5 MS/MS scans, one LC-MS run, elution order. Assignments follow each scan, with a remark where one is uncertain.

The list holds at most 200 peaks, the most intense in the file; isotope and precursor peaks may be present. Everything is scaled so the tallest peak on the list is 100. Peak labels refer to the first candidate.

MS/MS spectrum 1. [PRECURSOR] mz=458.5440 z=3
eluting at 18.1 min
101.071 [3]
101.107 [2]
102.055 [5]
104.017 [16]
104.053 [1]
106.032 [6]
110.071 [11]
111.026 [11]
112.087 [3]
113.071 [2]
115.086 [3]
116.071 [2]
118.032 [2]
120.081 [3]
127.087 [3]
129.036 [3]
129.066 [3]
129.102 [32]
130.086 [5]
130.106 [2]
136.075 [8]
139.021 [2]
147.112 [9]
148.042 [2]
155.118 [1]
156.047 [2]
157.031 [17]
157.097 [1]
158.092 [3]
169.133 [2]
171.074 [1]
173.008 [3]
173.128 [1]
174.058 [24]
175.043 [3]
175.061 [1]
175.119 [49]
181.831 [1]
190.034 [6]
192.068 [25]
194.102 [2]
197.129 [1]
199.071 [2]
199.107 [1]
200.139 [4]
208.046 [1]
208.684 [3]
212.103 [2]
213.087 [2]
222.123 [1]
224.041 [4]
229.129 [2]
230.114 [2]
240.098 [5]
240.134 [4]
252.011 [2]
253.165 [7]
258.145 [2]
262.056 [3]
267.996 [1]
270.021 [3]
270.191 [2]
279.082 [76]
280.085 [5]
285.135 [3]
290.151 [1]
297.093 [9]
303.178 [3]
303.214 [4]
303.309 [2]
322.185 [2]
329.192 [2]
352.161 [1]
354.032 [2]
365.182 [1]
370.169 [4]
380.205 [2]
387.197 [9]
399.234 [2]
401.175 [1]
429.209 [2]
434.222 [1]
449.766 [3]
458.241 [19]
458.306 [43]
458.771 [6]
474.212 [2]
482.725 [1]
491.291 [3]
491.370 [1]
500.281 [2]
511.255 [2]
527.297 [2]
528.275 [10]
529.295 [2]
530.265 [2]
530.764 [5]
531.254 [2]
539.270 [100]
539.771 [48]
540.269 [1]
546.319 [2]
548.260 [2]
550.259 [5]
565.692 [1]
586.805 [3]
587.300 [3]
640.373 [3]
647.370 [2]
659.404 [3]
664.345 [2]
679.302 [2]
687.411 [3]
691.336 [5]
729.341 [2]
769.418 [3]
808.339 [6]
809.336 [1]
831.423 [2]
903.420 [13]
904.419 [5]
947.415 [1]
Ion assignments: 175.119 y1; 387.197 y3; 194.102 y3(2+); 500.281 y4; 279.082 b2; 158.092 y1-NH3; 370.169 y3-NH3; 539.270 y9-H2O(2+); 213.087 DP internal; 102.055 imm(E); 104.053 imm(M); 110.071 imm(H); 112.087 imm(R-NH3); 280.085 b2 isotope; 539.771 y9-H2O(2+) isotope; 540.269 y9-H2O(2+) 2nd isotope
Rank 1: MM(+15.99)EELHSLDPR
Match confidence: 35%
Alternatives: M(+15.99)MEELHSLDPR (25%)
The doubt is over which residue is modified.
Observed mass: 1372.610 Da

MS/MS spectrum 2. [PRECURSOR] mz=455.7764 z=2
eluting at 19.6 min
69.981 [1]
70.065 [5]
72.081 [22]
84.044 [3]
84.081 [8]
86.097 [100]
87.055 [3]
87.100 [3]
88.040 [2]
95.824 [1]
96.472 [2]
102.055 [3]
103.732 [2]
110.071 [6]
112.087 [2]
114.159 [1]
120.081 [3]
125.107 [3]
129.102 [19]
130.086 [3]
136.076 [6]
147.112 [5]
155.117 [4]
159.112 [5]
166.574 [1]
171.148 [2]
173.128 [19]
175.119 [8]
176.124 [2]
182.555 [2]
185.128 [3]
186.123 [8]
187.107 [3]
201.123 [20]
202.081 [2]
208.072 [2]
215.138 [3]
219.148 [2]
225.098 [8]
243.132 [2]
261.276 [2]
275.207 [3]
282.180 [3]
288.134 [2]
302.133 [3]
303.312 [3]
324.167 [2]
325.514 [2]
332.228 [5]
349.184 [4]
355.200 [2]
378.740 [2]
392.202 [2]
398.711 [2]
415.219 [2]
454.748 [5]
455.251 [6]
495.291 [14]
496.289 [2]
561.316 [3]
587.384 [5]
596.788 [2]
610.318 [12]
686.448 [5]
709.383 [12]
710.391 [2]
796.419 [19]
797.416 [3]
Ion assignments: 175.119 y1; 587.384 y5; 686.448 y6; 225.098 b2; 324.167 b3; 72.081 imm(V); 86.097 imm(L/I); 110.071 imm(H); 112.087 imm(R-NH3); 87.100 imm(L/I) isotope; 176.124 y1 isotope
Rank 1: SHVVVITR
Match confidence: 75%
Observed mass: 909.538 Da
Likely also present: LSVDYGKK (2+), giving 147.112 y1; 201.123 b2; 275.207 y2; 332.228 y3; 415.219 b4; 495.291 y4; 610.318 y5; 709.383 y6; 796.419 y7

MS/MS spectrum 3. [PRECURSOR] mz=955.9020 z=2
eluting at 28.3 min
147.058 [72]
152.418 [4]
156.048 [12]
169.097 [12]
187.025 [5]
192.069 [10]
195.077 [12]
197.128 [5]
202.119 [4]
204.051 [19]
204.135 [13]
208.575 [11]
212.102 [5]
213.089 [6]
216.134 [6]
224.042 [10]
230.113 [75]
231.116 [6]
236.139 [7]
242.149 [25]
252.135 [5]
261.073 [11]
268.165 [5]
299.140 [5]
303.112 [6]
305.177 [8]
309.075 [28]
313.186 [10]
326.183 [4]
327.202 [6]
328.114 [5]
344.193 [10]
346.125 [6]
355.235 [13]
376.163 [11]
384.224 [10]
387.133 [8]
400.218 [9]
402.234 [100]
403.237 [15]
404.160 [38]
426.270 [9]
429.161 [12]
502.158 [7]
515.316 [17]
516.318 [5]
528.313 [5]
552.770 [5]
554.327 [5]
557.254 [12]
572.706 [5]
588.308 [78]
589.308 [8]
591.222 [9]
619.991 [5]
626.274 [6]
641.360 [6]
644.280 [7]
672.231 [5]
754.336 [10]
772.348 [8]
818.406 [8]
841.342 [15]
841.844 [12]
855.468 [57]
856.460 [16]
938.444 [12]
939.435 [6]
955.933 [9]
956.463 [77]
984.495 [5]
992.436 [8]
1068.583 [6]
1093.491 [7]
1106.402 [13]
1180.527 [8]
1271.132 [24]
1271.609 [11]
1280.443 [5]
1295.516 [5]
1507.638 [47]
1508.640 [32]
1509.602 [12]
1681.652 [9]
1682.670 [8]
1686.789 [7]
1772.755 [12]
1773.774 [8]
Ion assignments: 204.135 y2; 305.177 y3; 402.234 y4; 515.316 y5; 818.406 y7; 992.436 y8; 1093.491 y9; 1180.527 y10; 1507.638 y13; 754.336 y13(2+); 1681.652 y14; 841.342 y14(2+); 230.113 b2; 404.160 b3; 384.224 y4-H2O; 212.102 b2-H2O; 213.089 b2-NH3; 387.133 b3-NH3; 202.119 a2; 376.163 a3; 328.114 PDD internal; 502.158 C(+71.04)PDD internal; 591.222 C(+71.04)C(+71.04)EL internal; 231.116 b2 isotope; 403.237 y4 isotope; 516.318 y5 isotope; 841.844 y14(2+) isotope; 1508.640 y13 isotope
Rank 1: TQC(+71.04)PDDSTC(+71.04)C(+71.04)ELPTGK
Match confidence: 99%
Monoisotopic mass: 1909.7856 Da
Bond coverage: 10 of 15
Observed mass: 1909.789 Da

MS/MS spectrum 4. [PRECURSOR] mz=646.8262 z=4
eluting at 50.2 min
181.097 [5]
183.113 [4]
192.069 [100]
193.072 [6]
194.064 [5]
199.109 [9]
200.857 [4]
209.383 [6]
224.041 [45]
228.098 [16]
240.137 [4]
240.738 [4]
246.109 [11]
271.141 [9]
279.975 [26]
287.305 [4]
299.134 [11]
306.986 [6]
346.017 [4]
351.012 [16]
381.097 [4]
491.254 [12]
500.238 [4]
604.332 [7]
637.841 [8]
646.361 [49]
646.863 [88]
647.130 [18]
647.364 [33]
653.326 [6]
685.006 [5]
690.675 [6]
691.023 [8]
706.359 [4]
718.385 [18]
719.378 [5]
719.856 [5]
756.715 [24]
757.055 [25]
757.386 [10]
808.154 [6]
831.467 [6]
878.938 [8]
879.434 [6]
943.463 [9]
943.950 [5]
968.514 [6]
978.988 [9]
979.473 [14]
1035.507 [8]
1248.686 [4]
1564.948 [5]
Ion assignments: 491.254 y5; 604.332 y6; 718.385 y7; 831.467 y8; 968.514 y9; 878.938 y16(2+); 943.463 y17(2+); 978.988 y18(2+); 1035.507 y19(2+); 690.675 y19(3+); 756.715 y21(3+); 246.109 b3; 228.098 b3-H2O; 299.134 b4-H2O; 757.055 y21(3+) isotope; 757.386 y21(3+) 2nd isotope; 879.434 y16(2+) isotope
Rank 1: SASAPTLAETEKETAEHLNLAGTSR
Match confidence: 90%
Monoisotopic mass: 2583.2776 Da
Bond coverage: 11 of 24
Observed mass: 2583.276 Da

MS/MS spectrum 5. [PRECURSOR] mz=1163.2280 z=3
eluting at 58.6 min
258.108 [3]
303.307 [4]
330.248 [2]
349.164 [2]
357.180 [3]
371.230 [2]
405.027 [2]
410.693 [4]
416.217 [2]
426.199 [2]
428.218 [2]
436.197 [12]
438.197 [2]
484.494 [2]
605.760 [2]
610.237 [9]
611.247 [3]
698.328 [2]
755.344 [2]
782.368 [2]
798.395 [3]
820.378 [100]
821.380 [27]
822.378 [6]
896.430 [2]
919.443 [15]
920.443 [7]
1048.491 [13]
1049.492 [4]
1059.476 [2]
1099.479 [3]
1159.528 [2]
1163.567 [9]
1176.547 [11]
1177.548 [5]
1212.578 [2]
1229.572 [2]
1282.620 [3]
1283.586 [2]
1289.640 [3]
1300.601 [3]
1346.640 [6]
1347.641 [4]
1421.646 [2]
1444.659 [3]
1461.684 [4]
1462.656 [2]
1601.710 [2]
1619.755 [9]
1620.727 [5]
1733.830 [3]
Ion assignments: 349.164 y2; 436.197 y3; 610.237 y4; 820.378 y6; 410.693 y6(2+); 919.443 y7; 1048.491 y8; 1176.547 y9; 1289.640 y10; 1346.640 y11; 1461.684 y12; 1619.755 y14; 371.230 b4; 1059.476 b10; 1159.528 y9-NH3; 1444.659 y12-NH3; 1601.710 y14-H2O; 798.395 b8-H2O; 1099.479 b11-NH3; 1212.578 b12-NH3; 1282.620 b13-H2O; 1283.586 b13-NH3; 258.108 QE internal; 416.217 LSSQ internal; 821.380 y6 isotope; 822.378 y6 2nd isotope; 920.443 y7 isotope; 1049.492 y8 isotope; 1177.548 y9 isotope; 1347.641 y11 isotope
Rank 1: GILSSQTENEGLASGPDVLGTDGLQEVPLC(+71.04)SC(+71.04)R
Match confidence: 90%
Monoisotopic mass: 3486.6607 Da
Bond coverage: 13 of 32
Observed mass: 3486.662 Da

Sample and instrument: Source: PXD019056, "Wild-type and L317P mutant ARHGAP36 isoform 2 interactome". This sample is of Mus musculus origin. Conditions of this sample: strain: NIH-3T3; material: fibroblast cells; treatment: retroviral transduction of ARHGAP36-LAP; time: 24 hours after transduction; medium: DMEM with 10% calf serum; extract: LAP tandem affinity purification (anti-GFP and S-protein beads), on-bead digest. Digested with trypsin.